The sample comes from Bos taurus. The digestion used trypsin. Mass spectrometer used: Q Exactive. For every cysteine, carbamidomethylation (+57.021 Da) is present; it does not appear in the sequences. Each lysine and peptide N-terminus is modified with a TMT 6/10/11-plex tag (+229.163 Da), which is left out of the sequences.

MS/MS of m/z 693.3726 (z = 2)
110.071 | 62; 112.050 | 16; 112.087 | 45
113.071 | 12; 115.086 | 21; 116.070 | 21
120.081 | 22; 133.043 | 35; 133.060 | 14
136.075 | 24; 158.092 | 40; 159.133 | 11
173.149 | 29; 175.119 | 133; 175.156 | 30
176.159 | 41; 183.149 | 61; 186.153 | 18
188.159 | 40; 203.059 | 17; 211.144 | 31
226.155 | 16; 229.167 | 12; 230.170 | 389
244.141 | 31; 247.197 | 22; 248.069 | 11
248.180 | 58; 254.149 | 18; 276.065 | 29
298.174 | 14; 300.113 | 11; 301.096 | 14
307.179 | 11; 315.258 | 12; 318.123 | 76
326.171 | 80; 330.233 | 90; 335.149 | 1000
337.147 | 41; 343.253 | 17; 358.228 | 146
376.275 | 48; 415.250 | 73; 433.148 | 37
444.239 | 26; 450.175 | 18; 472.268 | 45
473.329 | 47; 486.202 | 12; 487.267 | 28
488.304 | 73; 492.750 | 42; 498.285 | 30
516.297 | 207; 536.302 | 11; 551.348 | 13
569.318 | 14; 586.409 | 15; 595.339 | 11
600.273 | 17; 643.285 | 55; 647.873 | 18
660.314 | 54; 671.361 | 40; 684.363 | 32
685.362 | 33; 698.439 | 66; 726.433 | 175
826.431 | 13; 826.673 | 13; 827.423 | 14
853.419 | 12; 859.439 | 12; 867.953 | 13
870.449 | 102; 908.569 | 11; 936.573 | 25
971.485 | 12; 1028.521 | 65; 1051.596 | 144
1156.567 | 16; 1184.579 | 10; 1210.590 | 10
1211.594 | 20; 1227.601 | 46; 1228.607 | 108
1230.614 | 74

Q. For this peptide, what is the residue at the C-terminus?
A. That is arginine (R).

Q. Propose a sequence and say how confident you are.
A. QGTPLPIDCR (firm)

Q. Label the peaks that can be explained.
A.
- y2, 335.149
- intact tag, 230.170
- b3, 516.297
- b5, 726.433
- b1, 358.228
- b8, 1051.596
- y1, 175.119
- y7, 870.449
- a1, 330.233
- internal-PID, 326.171
- y2-17, 318.123
- b2, 415.250
- a3, 488.304
- a5, 698.439
- y9, 1028.521
- internal-PL-28, 183.149
- y5-17, 643.285
- y5, 660.314
- imm. R-17, 112.087
- y1-17, 158.092
- y3-17, 433.148
- imm. C(cam), 133.043
- precursor-18(2+), 684.363
- internal-PL, 211.144
- b3-18, 498.285
- internal-DC, 276.065
- b7, 936.573
- y3, 450.175
- internal-PIDC, 486.202
- y7-17, 853.419
- b4-18, 595.339
- internal-DC-28, 248.069
- a7, 908.569

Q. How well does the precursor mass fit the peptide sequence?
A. Calculated m/z: 693.3741; error: -2.1 ppm.